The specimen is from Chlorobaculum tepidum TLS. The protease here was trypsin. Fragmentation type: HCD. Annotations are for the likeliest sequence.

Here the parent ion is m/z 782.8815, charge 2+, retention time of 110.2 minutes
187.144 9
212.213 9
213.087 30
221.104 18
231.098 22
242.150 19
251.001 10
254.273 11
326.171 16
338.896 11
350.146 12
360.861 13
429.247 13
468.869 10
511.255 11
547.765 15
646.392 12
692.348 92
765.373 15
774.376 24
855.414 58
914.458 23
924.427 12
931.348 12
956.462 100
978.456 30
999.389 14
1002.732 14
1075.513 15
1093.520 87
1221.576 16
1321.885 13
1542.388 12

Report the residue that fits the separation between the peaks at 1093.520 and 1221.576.
The two peaks differ by 128.056; this matches glutamine (Q), residue mass 128.059.

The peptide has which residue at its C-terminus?
R (arginine).

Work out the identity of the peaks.
213.087 -> b(2)-H2O, 231.098 -> b(2), 242.150 -> internal IQ, 326.171 -> b(3)-H2O, 692.348 -> y(5), 855.414 -> y(6), 956.462 -> y(7), 1075.513 -> y(8)-H2O, 1093.520 -> y(8), 1221.576 -> y(9)

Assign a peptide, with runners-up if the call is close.
ETIQHTYPFSWR
Chance of being right: 99%
Not ruled out: -

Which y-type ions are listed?
y5, y6, y7, y8 and y9.

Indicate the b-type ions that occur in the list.
b2.

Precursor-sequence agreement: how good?
Theoretical m/z 782.8808; mass error +0.9 ppm.

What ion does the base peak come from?
m/z 956.462, ion y(7), the last 7 residues (TYPFSWR), charge 1+.